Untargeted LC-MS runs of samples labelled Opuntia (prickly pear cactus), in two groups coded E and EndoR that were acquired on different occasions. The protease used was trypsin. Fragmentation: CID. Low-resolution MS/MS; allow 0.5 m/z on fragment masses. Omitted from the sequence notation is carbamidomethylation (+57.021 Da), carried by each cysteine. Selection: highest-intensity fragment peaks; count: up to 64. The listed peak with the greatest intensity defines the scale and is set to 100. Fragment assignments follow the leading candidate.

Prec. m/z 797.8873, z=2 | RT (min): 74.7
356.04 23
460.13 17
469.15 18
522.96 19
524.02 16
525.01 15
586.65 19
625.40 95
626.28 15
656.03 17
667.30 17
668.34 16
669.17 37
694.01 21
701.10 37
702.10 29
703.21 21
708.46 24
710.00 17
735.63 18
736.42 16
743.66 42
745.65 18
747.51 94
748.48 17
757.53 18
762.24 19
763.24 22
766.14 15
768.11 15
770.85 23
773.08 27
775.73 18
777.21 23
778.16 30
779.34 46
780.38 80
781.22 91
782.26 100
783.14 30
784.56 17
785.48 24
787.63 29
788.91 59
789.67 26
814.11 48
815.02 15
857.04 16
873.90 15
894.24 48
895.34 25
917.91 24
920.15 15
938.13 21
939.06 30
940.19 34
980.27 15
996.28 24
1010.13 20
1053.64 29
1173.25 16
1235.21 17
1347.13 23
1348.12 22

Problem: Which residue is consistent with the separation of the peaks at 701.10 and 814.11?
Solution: Subtraction gives 113.01, which matches the residue mass of leucine or isoleucine (L/I) (113.08).

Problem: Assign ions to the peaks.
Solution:
y_4+ 460.13
y_11++ 625.40
y_12++ 669.17
y_6+ 694.01
b_6+ 701.10
y_7-H2O+ 763.24
y_7+ 781.22
parent-H2O++ 788.91
b_7+ 814.11
b_7+ iso1 815.02
y_8+ 894.24
y_8+ iso1 895.34

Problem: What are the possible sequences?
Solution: {"(pyro)-QFSPEEISSM(ox)VLTK": 0.98}

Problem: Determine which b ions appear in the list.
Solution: b6 and b7.